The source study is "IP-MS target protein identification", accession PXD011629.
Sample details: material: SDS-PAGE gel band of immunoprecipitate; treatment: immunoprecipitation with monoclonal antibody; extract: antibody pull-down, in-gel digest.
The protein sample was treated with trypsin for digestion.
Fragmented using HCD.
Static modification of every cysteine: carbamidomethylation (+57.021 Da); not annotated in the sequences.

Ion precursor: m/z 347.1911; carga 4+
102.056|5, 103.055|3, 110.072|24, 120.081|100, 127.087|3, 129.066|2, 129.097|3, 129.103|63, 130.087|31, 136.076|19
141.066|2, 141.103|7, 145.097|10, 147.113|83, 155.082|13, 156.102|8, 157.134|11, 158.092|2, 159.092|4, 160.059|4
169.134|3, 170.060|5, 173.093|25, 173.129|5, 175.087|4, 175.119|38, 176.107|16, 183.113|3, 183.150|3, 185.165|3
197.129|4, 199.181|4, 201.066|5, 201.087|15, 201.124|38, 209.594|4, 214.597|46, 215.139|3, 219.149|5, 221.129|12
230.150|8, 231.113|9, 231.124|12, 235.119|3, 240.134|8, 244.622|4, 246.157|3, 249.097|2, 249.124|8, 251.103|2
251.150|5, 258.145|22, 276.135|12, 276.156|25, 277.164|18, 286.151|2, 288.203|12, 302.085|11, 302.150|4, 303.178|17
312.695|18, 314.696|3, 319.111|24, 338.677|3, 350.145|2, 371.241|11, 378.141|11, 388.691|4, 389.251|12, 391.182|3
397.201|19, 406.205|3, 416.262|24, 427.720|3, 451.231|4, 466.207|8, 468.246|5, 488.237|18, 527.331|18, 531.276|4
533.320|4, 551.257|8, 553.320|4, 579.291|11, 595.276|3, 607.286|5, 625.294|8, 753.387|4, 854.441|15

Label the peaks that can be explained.
147.113 -> y1 +K, 276.156 -> y2 +E, 391.182 -> y3 +D, 488.237 -> y4 +P, 244.622 -> y4 2+, 625.294 -> y5 +H, 753.387 -> y6 +K, 854.441 -> y7 +T, 427.720 -> y7 2+, 129.103 -> y1-H2O, 130.087 -> y1-NH3, 258.145 -> y2-H2O, 607.286 -> y5-H2O, 219.149 -> a2, 350.145 -> internal HPD, 102.056 -> immonium E, 110.072 -> immonium H, 120.081 -> immonium F

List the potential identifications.
1) VFTAITKHPDEK (confidence 98%)

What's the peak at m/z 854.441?
The ion at m/z 854.441 is y7, corresponding to the last 7 residues (TKHPDEK), charge 1+.

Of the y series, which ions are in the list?
y1, y2, y3, y4, y5, y6 and y7.

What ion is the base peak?
The peak at m/z 120.081 comes from immonium F, that is, the immonium ion of phenylalanine.